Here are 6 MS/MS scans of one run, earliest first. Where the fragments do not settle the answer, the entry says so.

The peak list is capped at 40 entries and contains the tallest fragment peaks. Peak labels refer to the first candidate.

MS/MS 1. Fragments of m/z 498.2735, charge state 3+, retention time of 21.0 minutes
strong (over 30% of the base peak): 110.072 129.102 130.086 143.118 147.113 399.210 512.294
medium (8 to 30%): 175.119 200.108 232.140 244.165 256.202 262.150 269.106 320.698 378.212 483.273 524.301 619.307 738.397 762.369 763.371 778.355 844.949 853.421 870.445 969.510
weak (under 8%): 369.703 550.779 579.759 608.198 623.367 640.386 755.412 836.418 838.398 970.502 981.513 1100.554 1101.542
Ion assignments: [(175.119, "y1 +R"), (262.150, "y2 +S"), (399.210, "y3 +H"), (200.108, "y3(2+)"), (512.294, "y4 +I"), (640.386, "y5 +K"), (320.698, "y5(2+)"), (755.412, "y6 +D"), (378.212, "y6(2+)"), (870.445, "y7 +D"), (969.510, "y8 +V"), (1100.554, "y9 +M"), (550.779, "y9(2+)"), (619.307, "y10(2+) +H"), (256.202, "b2 +LK[Methyl]"), (524.301, "b4 +HM"), (623.367, "b5 +V"), (738.397, "b6 +D"), (369.703, "b6(2+)"), (853.421, "b7 +D"), (981.513, "b8 +K"), (269.106, "HM internal"), (110.072, "immonium H")]
Best candidate: LK[Methyl]HMVDDKIHSR, probability 0.85 or something unlisted, probability 0.15
Elemental formula: C64H109N21O18S | Bonds covered: 10 of 11

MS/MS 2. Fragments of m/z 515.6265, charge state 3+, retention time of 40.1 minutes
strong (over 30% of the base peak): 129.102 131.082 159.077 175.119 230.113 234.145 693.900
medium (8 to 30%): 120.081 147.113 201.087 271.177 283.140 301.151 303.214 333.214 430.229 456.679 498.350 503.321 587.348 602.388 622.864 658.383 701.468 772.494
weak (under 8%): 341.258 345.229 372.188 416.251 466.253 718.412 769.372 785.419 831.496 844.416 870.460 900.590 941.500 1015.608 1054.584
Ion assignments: [(147.113, "y1 +K"), (234.145, "y2 +S"), (333.214, "y3 +V"), (503.321, "y5 +GI"), (602.388, "y6 +V"), (772.494, "y8 +AV"), (900.590, "y9 +K"), (1015.608, "y10 +D"), (587.348, "y12(2+) +SA"), (622.864, "y13(2+) +A"), (658.383, "y14(2+) +A"), (693.900, "y15(2+) +A"), (159.077, "b2 +SA"), (230.113, "b3 +A"), (301.151, "b4 +A"), (372.188, "b5 +A"), (844.416, "b10"), (129.102, "y1-18"), (283.140, "b4-18"), (131.082, "a2")]
Best candidate: SAAAASADKAVVGIVSK, probability 0.75 or something unlisted, probability 0.25

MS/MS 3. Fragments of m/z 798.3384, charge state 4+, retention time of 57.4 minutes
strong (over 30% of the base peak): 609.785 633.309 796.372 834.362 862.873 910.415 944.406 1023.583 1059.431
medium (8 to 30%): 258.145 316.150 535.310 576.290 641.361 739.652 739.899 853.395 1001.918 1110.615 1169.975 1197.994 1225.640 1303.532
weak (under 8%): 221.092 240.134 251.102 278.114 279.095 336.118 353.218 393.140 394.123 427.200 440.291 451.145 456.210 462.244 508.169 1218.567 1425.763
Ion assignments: [(535.310, "y4"), (1218.567, "y11"), (609.785, "y11(2+)"), (834.362, "y15(2+)"), (862.873, "y16(2+) +G"), (944.406, "y17(2+) +Y"), (1001.918, "y18(2+) +D"), (1059.431, "y19(2+) +D"), (1197.994, "y22(2+) +GGY"), (462.244, "b4"), (576.290, "b6 +GG"), (633.309, "b7 +G"), (796.372, "b8 +Y"), (853.395, "b9 +G"), (427.200, "b9(2+)"), (910.415, "b10 +G"), (1303.532, "b13 +YDD"), (221.092, "YG internal"), (251.102, "YD-28 internal"), (278.114, "YN internal"), (279.095, "YD internal"), (336.118, "GYD internal"), (393.140, "YND internal"), (394.123, "YDD internal"), (451.145, "GYDD internal")]
Best candidate: R[Methyl]GAYGGGYGGYDDYGGYNDGYGFGSDRFGR, probability 0.35 or something unlisted, probability 0.65

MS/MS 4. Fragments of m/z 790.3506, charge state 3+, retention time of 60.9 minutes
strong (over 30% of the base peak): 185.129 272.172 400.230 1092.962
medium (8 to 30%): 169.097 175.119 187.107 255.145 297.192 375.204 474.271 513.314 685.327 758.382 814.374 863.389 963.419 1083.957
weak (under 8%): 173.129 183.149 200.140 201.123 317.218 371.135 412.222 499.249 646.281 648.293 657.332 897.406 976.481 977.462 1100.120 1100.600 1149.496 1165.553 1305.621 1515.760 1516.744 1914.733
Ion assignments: [(175.119, "y1 +R"), (272.172, "y2 +P"), (400.230, "y3 +Q"), (513.314, "y4 +L"), (963.419, "y16(2+)"), (1092.962, "y19(2+) +SGD"), (1149.496, "y20(2+) +L"), (185.129, "b2 +AL"), (255.145, "y2-17"), (1083.957, "y19-18(2+)"), (169.097, "PA internal"), (173.129, "LS-28 internal"), (200.140, "AK internal"), (201.123, "LS internal"), (297.192, "PAK internal"), (412.222, "PAKD internal"), (499.249, "PAKDS internal"), (685.327, "PAKDSW internal")]
Best candidate: ALSGDCM[Oxidation]PAKDSWE[Dehydrated]TYCLQPR, probability 0.10 or ALSGDCM[Oxidation]PAKD[Dehydrated]SWETYCLQPR, probability 0.10 or ALSGDCM[Oxidation]PAKDS[Dehydrated]WETYCLQPR, probability 0.10 or ALSGDCM[Oxidation]PAKDSWET[Dehydrated]YCLQPR, probability 0.05 or something unlisted, probability 0.65

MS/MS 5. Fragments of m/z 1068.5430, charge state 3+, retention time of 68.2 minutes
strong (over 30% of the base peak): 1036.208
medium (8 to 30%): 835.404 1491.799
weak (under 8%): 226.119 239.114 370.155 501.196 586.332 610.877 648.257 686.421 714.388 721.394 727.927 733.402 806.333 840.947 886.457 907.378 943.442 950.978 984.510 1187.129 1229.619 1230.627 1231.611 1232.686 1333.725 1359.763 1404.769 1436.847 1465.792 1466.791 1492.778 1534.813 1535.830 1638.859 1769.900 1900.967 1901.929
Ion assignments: [(610.877, "y10(2+)"), (1534.813, "y12 +FS[Phospho]"), (1230.627, "y20(2+)"), (835.404, "b16(2+)"), (1436.847, "y12-98"), (840.947, "y14-98(2+)"), (943.442, "b18-98(2+)")]
Best candidate: GYAVGAQPRPSANREDFS[Phospho]PERLLPLNIR, probability 0.55 or something unlisted, probability 0.45

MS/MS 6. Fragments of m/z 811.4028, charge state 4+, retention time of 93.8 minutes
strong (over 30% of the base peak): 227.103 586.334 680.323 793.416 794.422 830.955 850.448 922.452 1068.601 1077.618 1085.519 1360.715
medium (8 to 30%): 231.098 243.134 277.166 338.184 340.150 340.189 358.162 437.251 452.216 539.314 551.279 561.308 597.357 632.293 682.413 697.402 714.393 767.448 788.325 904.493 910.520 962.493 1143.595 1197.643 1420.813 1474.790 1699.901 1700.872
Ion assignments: [(597.357, "y4"), (1068.601, "y8"), (1197.643, "y9 +E"), (1360.715, "y10 +Y"), (1699.901, "y13 +PEI"), (850.448, "y13(2+)"), (452.216, "b5"), (551.279, "b6 +V"), (680.323, "b7 +E"), (793.416, "b8 +I"), (922.452, "b9 +E"), (1085.519, "b10 +Y"), (227.103, "EP internal"), (231.098, "TE internal"), (243.134, "EI internal"), (340.189, "PEI internal"), (632.293, "PEIYE internal")]
Best candidate: PPAADVEIEYVTEEPEIYEPNFIFFKR, probability 0.90
Elemental formula: C153H220N32O46 | Bonds covered: 11 of 26

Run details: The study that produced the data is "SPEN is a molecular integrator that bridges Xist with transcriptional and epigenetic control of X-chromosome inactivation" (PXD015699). The material is from Mus musculus. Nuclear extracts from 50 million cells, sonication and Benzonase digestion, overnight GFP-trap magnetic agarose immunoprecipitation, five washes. The proteins had been digested by trypsin. For these measurements the instrument was Q Exactive HF-X and fragmentation was done by HCD.